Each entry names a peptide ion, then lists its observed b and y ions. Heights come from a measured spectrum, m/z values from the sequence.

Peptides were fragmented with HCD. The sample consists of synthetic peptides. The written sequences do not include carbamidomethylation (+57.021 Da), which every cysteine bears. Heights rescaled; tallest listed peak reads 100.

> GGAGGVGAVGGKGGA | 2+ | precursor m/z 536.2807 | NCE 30
115.050 2 b2
147.076 1 y2
186.087 6 b3
204.098 2 y3
243.109 8 b4
300.130 21 b5
332.193 6 y4
386.719 1 y10^2
389.214 9 y5
399.199 19 b6
434.735 1 b12^2
443.741 2 y12^2
446.236 51 y6
456.220 2 b7
479.259 2 y13^2
545.304 33 y7
616.341 15 y8
626.326 5 b9
673.363 100 y9
772.431 11 y10
829.453 11 y11
868.464 1 b12
886.474 9 y12

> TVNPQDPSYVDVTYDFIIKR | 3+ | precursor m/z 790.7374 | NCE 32
175.119 22 y1
201.123 89 b2
303.214 5 y2
315.166 45 b3
338.729 4 y5^2
396.242 5 y6^2
416.298 15 y3
477.774 13 y7^2
528.298 17 y8^2
529.382 14 y4
577.832 11 y9^2
635.346 11 y10^2
676.450 28 y5
684.880 5 y11^2
766.411 5 y12^2
809.927 11 y13^2
858.454 100 y14^2
915.967 36 y15^2
954.541 41 y7
979.997 9 y16^2
1028.523 93 y17^2
1055.588 55 y8
1085.544 20 y18^2
1154.657 22 y9
1269.684 33 y10
1368.752 17 y11
1715.900 5 y14

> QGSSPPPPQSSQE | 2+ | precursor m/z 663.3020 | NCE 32
148.060 11 y1
186.087 11 b2
273.119 10 b3
276.119 30 y2
360.151 21 b4
363.151 10 y3
450.183 14 y4
457.204 16 b5
554.257 42 b6
651.310 26 b7
675.294 40 y6
772.347 100 y7
869.400 42 y8
876.421 22 b9
963.453 9 b10
966.453 54 y9

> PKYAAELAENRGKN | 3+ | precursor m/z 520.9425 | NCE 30
133.061 34 y1
226.155 44 b2
294.664 5 y5^2
318.177 2 y3
330.671 3 b6^2
359.186 3 y6^2
387.213 5 b7^2
389.218 17 b3
394.704 8 y7^2
422.732 3 b8^2
451.246 12 y8^2
460.255 5 b4
474.278 3 y4
515.767 8 y9^2
531.293 3 b5
551.286 24 y10^2
586.805 29 y11^2
588.321 14 y5
650.836 8 b12^2
660.335 32 b6
668.336 100 y12^2
714.883 15 b13^2
717.364 31 y6
732.384 46 y13^2
773.419 7 b7
788.401 37 y7
844.456 3 b8
901.485 14 y8
1030.528 5 y9
1101.565 5 y10
1172.602 2 y11

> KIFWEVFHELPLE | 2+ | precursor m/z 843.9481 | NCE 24
242.186 5 b2
261.145 3 y2
358.197 100 y3
389.255 3 b3
471.281 8 y4
544.290 1 b8^2
575.334 2 b4
600.324 1 y5
608.811 10 b9^2
665.353 19 b10^2
704.377 3 b5
713.880 16 b11^2
737.383 5 y6
770.422 28 b12^2
803.445 5 b6
884.451 4 y7
950.513 3 b7
983.520 3 y8
1087.572 3 b8
1112.562 3 y9
1216.615 5 b9
1298.642 3 y10
1329.699 30 b10
1445.710 2 y11

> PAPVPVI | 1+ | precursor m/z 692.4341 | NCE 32
169.097 35 b2
231.170 3 y2
266.150 47 b3
328.223 100 y3
365.218 65 b4
427.292 3 y4
462.271 5 b5
524.344 19 y5
561.340 5 b6
595.381 4 y6

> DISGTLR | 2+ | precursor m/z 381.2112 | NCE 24
175.119 2 y1
229.118 11 b2
389.251 1 y3
446.272 10 y4
533.304 100 y5

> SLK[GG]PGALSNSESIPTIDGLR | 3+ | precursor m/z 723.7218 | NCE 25
201.123 3 b2
345.224 3 y3
386.222 33 y7^2
442.764 2 y8^2
443.261 29 b3
460.251 2 y4
535.285 2 b10^2
573.336 3 y5
599.807 4 b11^2
643.323 7 b12^2
668.373 4 b6
674.383 4 y6
699.865 4 b13^2
771.436 100 y7
781.457 4 b7
855.457 4 b16^2
863.952 21 y17^2
868.489 2 b8
884.520 4 y8
971.552 12 y9
982.532 2 b9
985.021 3 y18^2
1100.595 3 y10
1187.627 2 y11
1198.606 2 b11
1285.638 4 b12
1398.722 6 b13

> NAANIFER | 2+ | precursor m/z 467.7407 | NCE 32
175.119 16 y1
186.087 42 b2
257.124 14 b3
304.162 7 y2
371.167 2 b4
375.201 2 y6^2
451.230 27 y3
564.314 24 y4
678.357 67 y5
749.394 100 y6
760.362 5 b7
820.431 14 y7